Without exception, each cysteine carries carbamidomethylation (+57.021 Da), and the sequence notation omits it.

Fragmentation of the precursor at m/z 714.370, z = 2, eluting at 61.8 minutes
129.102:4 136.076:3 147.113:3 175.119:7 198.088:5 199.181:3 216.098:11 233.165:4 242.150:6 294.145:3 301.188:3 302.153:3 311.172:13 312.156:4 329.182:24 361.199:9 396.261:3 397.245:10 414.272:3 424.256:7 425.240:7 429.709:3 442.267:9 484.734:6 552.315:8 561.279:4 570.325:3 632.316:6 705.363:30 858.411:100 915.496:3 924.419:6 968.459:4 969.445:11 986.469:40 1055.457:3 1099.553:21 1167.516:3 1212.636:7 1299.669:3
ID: QSLIQPEAAEWR
Confidence: 99%
PTMs: none
Chemical formula: C63H98N18O20
Theoretical neutral mass: 1426.7205 Da
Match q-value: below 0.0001
Source protein: Phostensin (Ppp1r18, G3HQQ2)
Location: 251-262
Organism: Cricetulus griseus
Peaks accounted for:
129.102 4 n/a
136.076 3 n/a
147.113 3 n/a
175.119 7 y1+
198.088 5 b2-H2O+
199.181 3 n/a
216.098 11 b2+
233.165 4 n/a
242.150 6 IQ internal
294.145 3 n/a
301.188 3 a3+
302.153 3 n/a
311.172 13 b3-H2O+
312.156 4 b3-NH3+
329.182 24 b3+
361.199 9 y2+
396.261 3 n/a
397.245 10 n/a
414.272 3 a4+
424.256 7 b4-H2O+
425.240 7 b4-NH3+
429.709 3 y7++
442.267 9 b4+
484.734 6 y8-H2O++
552.315 8 b5-H2O+
561.279 4 y4+
570.325 3 b5+
632.316 6 y5+
705.363 30 p-H2O++
858.411 100 y7+
915.496 3 n/a
924.419 6 n/a
968.459 4 y8-H2O+
969.445 11 y8-NH3+
986.469 40 y8+
1055.457 3 n/a
1099.553 21 y9+
1167.516 3 n/a
1212.636 7 y10+
1299.669 3 y11+

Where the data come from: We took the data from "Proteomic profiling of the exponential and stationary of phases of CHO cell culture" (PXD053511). organism=Cricetulus griseus. The sample: strain: CHO-K1GS (non-antibody producing); material: cell pellet; medium: CD FortiCHO with 4 mM L-glutamine; treatment: cycloheximide before harvest; dose: 100 µg/ml for 5 min; time: 96 h (exponential phase). The digesting enzyme was trypsin. Fragmentation was carried out by HCD, with Orbitrap Eclipse as the instrument.